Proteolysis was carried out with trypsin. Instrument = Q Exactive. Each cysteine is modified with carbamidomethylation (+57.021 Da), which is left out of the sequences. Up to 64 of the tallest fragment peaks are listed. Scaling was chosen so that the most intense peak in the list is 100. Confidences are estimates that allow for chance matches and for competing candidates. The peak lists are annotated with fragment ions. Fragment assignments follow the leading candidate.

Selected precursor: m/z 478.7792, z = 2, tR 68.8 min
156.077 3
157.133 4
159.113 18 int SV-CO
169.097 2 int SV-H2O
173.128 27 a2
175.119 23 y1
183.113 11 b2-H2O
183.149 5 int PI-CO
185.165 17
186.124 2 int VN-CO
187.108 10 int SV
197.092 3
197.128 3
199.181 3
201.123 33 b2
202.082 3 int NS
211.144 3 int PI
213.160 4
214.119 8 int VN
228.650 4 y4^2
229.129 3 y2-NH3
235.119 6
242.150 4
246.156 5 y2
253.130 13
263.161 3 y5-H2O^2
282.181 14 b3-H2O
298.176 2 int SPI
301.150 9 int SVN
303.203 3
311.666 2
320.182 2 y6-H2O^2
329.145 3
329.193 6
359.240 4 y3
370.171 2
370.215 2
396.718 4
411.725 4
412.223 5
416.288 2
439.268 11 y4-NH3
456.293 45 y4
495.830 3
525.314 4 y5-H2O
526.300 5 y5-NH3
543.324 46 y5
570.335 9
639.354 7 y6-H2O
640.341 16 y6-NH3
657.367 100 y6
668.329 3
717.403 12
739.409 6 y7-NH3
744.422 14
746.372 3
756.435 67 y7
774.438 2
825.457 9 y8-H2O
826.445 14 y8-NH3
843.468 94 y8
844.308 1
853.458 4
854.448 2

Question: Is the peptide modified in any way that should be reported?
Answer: The answer is no.

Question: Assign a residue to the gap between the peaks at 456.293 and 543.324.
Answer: The peaks are 87.031 apart, matching serine (S) with residue mass 87.032.

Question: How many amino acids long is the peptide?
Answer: Residue count: 9.

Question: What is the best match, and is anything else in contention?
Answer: ISVNSPIAR
P(correct): 99%
Alternative assignments: nothing close

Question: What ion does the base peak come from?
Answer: m/z 657.367: y6, the last 6 residues (NSPIAR), charge 1+.

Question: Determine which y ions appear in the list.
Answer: y1, y2, y3, y4, y5, y6, y7 and y8.

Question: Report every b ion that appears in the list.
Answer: b2.

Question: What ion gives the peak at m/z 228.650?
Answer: The peak at m/z 228.650 is the ion y4^2, which here means the last 4 residues (PIAR), charge 2+.